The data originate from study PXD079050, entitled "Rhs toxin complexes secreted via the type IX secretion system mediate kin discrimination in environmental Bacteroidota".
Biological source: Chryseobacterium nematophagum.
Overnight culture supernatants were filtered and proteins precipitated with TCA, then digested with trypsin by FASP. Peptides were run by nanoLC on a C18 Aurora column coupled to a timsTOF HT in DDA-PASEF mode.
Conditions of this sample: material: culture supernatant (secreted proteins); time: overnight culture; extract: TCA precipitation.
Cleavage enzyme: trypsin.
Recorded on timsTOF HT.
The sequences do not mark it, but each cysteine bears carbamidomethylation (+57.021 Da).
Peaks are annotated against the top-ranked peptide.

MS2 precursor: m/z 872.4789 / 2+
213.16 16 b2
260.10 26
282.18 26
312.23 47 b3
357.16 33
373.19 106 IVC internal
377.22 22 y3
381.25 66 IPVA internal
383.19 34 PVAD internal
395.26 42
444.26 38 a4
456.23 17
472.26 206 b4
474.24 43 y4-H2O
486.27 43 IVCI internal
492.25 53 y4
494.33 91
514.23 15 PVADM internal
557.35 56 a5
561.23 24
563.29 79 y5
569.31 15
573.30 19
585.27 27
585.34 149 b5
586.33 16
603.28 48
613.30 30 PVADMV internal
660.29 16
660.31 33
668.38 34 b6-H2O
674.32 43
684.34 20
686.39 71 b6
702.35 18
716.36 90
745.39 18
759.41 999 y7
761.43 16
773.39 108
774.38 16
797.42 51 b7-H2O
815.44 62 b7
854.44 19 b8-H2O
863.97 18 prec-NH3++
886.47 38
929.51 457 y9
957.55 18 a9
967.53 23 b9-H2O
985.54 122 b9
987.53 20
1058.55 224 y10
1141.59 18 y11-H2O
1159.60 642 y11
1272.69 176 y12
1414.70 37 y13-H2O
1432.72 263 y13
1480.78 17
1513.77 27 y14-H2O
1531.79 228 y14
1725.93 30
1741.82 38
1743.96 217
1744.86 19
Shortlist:
#1 VIVCITEGIPVADMVK - confident
Theoretical neutral mass: 1742.9311 Da
Error: +7.0 ppm
Intensity explained: 80%
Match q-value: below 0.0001
Protein: Succinate--CoA ligase [ADP-forming] subunit alpha (sucD, A0A3M7LBH3)
Protein positions: 92-107
Neutral mass: 1742.943 Da
Stretches of unproven order: V1-I2, G8-I9, P10-V11, M14-K16